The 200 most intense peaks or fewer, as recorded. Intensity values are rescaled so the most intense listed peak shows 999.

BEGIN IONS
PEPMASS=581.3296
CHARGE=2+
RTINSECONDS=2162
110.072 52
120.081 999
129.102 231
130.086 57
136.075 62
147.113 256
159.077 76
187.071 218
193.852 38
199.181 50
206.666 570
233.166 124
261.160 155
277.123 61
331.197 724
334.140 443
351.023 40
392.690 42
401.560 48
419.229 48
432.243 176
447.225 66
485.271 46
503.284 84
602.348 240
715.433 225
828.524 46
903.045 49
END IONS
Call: GEFLIVATPSK [0.99]
Modified residues: none
Mass error: +0.4 ppm
Backbone bonds with an ion: 8 of 10
Protein match: Iron-sulfur cluster carrier protein (PFDSM3638_03090, A0A5C0XNT5)
Species: Pyrococcus furiosus
Neutral mass: 1160.645 Da
Residues whose order the peaks leave open: G1-E2, P9-S10
What each peak is:
ion	m/z
y1	147.11
y3	331.20
y4	432.24
y5	503.28
y6	602.35
y7	715.43
y8	828.52
b2	187.07
b3	334.14
b4	447.23
y1-H2O	129.10
y1-NH3	130.09
y5-H2O	485.27
a2	159.08
a4	419.23
int. FL-CO	233.17
int. FL	261.16
imm(F)	120.08

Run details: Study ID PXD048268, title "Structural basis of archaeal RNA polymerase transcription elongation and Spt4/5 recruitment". In terms of species, the sample is from Pyrococcus furiosus. Recorded for this sample: material: His-tag affinity eluate from cell lysate; genotype: His-tagged rpoD (RNA polymerase subunit D); treatment: pulldown bait: His-tagged RNA polymerase; time: 12 hours growth; medium: half-strength SME with yeast extract, peptone, pyruvate; setting: 95 °C, anaerobic. Digestion enzyme: trypsin. For these measurements the instrument was Q Exactive HF.